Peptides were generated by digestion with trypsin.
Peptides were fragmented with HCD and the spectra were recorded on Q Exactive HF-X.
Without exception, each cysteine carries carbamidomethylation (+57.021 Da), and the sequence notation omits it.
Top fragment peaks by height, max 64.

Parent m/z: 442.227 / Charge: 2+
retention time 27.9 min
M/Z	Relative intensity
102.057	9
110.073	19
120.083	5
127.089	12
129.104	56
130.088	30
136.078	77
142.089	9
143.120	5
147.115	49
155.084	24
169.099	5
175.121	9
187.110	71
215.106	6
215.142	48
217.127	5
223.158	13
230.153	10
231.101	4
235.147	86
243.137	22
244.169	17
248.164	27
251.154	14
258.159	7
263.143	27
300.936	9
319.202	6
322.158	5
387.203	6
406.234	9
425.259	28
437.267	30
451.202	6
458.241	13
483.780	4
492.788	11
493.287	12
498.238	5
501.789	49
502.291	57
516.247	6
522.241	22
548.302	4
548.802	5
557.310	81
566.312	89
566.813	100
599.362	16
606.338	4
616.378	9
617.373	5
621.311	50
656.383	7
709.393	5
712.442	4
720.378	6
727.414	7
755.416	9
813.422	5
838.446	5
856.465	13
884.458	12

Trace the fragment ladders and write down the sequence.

With m/z 442.227 and charge 2+, the precursor has a neutral mass of 882.439 Da.

y series, read from the C-terminus, starting from water plus a proton (19.018):
y1 175.121: +156.103 = R
y2 322.158: +147.037 = M(+15.99)
y3 451.202: +129.044 = E
y4 522.241: +71.039 = A
y5 621.311: +99.070 = V
y6 720.378: +99.067 = V
Beyond the last y ion, up to the whole peptide (MH+): 163.07 = Y

YVVAEM[Oxidation]R, calculated mass 882.427 Da, is the peptide that was matched.

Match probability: 0.99
Labelled peaks:
m/z 102.057: imm. E
m/z 136.078: imm. Y
m/z 175.121: y1
m/z 235.147: a2
m/z 258.159: y2-64
m/z 263.143: b2
m/z 322.158: y2
m/z 387.203: y3-64
m/z 451.202: y3
m/z 458.241: y4-64
m/z 522.241: y4
m/z 557.310: y5-64
m/z 621.311: y5
m/z 656.383: y6-64
m/z 720.378: y6